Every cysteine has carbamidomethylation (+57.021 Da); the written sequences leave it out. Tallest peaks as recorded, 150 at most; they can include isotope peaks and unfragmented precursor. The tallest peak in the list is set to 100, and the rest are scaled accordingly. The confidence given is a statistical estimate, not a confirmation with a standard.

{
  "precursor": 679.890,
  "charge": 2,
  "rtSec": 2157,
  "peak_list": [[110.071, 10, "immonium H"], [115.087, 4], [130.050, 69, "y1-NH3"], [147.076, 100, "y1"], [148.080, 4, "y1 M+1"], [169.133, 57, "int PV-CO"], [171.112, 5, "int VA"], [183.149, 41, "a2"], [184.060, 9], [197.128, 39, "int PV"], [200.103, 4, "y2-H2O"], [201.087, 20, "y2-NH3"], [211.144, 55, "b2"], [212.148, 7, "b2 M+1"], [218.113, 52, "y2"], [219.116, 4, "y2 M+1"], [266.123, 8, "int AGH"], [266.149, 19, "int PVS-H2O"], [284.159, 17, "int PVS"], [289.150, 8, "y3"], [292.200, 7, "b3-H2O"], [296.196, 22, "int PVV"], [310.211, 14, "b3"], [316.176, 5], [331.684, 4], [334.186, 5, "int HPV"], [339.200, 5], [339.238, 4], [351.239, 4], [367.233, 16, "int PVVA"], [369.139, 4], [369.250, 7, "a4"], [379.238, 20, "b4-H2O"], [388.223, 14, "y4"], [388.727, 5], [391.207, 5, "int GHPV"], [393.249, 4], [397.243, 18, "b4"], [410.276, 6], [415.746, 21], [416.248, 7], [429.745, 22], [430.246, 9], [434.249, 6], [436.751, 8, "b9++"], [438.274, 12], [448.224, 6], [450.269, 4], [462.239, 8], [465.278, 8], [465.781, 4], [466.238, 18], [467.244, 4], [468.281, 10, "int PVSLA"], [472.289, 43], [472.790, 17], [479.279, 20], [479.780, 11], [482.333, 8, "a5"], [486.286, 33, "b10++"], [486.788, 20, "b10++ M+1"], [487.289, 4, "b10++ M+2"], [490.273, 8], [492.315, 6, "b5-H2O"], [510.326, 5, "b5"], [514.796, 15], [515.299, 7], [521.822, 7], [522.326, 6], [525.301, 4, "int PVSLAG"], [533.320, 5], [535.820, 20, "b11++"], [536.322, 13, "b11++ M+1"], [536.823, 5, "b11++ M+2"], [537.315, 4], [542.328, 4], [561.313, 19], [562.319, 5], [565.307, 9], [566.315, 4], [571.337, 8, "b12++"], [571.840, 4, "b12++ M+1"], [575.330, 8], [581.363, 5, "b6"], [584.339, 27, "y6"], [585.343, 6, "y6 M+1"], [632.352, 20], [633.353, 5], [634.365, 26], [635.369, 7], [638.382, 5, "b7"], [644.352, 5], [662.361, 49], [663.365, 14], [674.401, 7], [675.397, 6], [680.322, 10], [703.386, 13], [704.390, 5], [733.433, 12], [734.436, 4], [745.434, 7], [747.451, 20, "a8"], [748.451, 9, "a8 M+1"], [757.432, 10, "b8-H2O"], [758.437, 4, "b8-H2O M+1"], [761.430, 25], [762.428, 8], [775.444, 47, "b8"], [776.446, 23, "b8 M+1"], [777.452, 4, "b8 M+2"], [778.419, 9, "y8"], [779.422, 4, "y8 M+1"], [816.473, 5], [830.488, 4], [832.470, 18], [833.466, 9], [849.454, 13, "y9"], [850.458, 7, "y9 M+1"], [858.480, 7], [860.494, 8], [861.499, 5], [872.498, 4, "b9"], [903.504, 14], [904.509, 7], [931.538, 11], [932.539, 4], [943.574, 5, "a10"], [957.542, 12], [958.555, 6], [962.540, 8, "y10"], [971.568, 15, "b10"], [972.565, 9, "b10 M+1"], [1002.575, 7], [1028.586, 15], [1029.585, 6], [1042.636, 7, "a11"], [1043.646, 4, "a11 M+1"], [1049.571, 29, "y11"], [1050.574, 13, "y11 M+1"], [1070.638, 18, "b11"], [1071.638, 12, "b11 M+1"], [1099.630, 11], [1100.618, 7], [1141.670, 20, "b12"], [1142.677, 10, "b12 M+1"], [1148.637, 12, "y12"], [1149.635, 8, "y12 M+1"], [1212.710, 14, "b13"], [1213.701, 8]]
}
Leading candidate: LPVSLAGHPVVAAQ [0.99]
Modified residues: none; Chemical formula: C62H103N17O17; Share of listed intensity explained: 61%; Cleavages seen: 12 of 13; Protein match: AT-rich interactive domain-containing protein 3A (ARID3A, Q99856); Location: 413-426; Taxon: Homo sapiens; Measured neutral mass: 1357.765 Da; Stretches of unproven order: L1-P2

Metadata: Organism(s): Homo sapiens. Precursors were fragmented using HCD.